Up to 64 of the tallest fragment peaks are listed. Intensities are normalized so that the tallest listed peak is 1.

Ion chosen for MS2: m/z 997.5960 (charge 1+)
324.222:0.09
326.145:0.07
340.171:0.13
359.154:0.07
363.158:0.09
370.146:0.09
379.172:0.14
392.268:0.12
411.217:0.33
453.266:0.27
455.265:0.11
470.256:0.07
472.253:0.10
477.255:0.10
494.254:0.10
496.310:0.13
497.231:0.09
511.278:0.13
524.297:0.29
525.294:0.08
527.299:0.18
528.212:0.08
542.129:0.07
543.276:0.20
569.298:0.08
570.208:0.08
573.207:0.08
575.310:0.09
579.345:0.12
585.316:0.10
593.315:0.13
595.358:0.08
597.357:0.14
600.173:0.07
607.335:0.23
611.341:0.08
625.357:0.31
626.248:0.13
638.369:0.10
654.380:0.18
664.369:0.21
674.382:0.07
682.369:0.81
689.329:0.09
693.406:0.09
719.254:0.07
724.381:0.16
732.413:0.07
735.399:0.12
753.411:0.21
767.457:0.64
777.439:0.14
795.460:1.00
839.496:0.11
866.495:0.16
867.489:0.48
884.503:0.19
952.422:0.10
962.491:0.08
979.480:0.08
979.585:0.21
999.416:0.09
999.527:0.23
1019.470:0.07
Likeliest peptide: LPLEATGLAL (prob. 0.90)
PTMs: none | Mass error: +3.2 ppm | Protein match: Monocyte differentiation antigen CD14 (CD14, P08571) | Location: 135-144 | Organism: Homo sapiens | Observed mass: 996.589 Da | Stretches of unproven order: P2-L3
Identified fragments:
ion	m/z
b(3)	324.222
int(EATG)	359.154
int(PLEA)	411.217
b(4)	453.266
a(5)	496.310
b(5)	524.297
b(5) iso1	525.294
y(6)-H2O	527.299
int(PLEATG)	569.298
a(6)	597.357
b(6)-H2O	607.335
b(6)	625.357
a(7)	654.380
b(7)-H2O	664.369
y(7)	674.382
b(7)	682.369
a(8)	767.457
b(8)-H2O	777.439
b(8)	795.460
b(9)	866.495
y(9)	884.503
parent-H2O	979.585

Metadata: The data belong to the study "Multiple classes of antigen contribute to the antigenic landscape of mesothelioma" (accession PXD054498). Taxon: Homo sapiens. Conditions of this sample: material: pleural effusion cells; clinical group: epithelioid malignant pleural mesothelioma; extract: HLA class I peptides (W6/32 immunoprecipitation). The samples were not digested with a protease. The measurements were made on Bruker Daltonics timsTOF series.